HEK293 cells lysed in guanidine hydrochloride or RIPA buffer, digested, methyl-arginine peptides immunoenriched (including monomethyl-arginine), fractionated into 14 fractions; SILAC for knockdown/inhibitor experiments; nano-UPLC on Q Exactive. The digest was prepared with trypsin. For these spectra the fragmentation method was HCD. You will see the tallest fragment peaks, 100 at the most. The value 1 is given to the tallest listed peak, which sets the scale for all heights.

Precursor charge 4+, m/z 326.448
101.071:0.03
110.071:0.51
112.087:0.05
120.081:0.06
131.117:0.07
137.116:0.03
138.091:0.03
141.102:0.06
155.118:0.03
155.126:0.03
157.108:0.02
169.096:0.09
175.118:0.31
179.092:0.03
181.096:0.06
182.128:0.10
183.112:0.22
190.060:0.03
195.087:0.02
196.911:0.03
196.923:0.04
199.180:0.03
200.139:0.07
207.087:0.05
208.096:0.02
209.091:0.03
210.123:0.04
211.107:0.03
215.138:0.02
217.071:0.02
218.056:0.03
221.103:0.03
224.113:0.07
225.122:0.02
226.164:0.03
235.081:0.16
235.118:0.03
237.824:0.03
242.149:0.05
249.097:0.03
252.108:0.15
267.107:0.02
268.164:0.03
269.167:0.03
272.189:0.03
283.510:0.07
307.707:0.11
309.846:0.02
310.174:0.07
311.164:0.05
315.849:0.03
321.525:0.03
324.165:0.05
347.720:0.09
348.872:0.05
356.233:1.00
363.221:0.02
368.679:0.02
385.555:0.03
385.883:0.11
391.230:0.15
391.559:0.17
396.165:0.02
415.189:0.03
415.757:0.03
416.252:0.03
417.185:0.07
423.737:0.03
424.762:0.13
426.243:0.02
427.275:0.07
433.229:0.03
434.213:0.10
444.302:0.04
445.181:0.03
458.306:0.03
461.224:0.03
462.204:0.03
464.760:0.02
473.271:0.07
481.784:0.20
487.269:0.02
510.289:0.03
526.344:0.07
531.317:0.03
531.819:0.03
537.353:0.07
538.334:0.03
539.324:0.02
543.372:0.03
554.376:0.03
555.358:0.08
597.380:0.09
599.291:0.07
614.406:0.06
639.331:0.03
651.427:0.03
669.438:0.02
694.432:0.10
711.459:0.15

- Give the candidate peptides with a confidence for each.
  IQVNHPAVLRR
ID confidence: secure

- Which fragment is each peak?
  101.071 (Q immonium); 110.071 (H immonium); 112.087 (R-NH3 immonium); 141.102 (PA-CO internal); 157.108 (y1-H2O); 169.096 (PA internal); 175.118 (y1); 224.113 (NH-CO internal); 225.122 (b2-NH3); 235.118 (HP internal); 237.824 (y6³⁺); 242.149 (b2); 252.108 (NH internal); 268.164 (PAV internal); 272.189 (y4²⁺); 283.510 (y7³⁺); 307.707 (y5²⁺); 321.525 (y8³⁺); 347.720 (y6-NH3²⁺); 356.233 (y6²⁺); 416.252 (y7-NH3²⁺); 424.762 (y7²⁺); 427.275 (y3-NH3); 444.302 (y3); 473.271 (y8-NH3²⁺); 481.784 (y8²⁺); 526.344 (y4-NH3); 531.317 (y9²⁺); 531.819 (y9²⁺ 13C); 543.372 (y4); 597.380 (y5-NH3); 614.406 (y5); 694.432 (y6-NH3); 711.459 (y6)

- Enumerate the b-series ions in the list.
  b2.